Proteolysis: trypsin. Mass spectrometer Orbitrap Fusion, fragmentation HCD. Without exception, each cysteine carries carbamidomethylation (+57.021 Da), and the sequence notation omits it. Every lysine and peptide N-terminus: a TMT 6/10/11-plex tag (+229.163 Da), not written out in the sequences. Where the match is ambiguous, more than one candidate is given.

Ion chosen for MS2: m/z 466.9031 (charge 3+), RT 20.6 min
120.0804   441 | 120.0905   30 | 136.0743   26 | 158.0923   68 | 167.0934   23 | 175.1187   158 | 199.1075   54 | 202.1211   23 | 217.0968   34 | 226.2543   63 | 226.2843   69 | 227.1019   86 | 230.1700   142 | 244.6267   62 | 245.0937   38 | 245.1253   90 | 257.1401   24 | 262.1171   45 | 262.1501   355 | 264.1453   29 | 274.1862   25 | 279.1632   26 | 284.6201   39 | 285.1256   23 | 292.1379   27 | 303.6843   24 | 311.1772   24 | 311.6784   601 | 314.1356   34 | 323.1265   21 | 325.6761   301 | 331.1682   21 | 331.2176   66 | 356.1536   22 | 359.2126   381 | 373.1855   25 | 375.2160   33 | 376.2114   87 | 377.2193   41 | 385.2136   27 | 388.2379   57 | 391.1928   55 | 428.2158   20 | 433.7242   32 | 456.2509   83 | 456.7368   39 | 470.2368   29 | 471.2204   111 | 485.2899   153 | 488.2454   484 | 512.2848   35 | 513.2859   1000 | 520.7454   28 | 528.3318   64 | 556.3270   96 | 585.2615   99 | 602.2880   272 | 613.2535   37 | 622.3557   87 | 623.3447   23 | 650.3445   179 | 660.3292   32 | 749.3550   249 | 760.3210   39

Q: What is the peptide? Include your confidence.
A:
1. EPGHFNPESR	99%

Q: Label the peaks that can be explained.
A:
imm(F)	120.0804
y1-NH3	158.0923
y1	175.1187
internal PE-CO	199.1075
internal PE	227.1019
cleaved tag	230.1700
y4 2+	244.6267
y2-NH3	245.1253
internal FN	262.1171
y2	262.1501
internal PGH	292.1379
internal PES	314.1356
b4 2+	325.6761
a1	331.2176
b1	359.2126
y3-H2O	373.1855
y3	391.1928
y4-H2O	470.2368
y4-NH3	471.2204
a3	485.2899
y4	488.2454
b3	513.2859
y9 2+	520.7454
y5-NH3	585.2615
y5	602.2880
b4	650.3445
y6	749.3550

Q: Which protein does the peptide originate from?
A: Leucine-rich repeat flightless-interacting protein 1 (LRRFIP1, Q32MZ4), residues 780 to 789.

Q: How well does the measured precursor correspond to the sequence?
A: Error -1.1 ppm vs. calculated m/z 466.9036.

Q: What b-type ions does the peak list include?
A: b1, b3 and b4.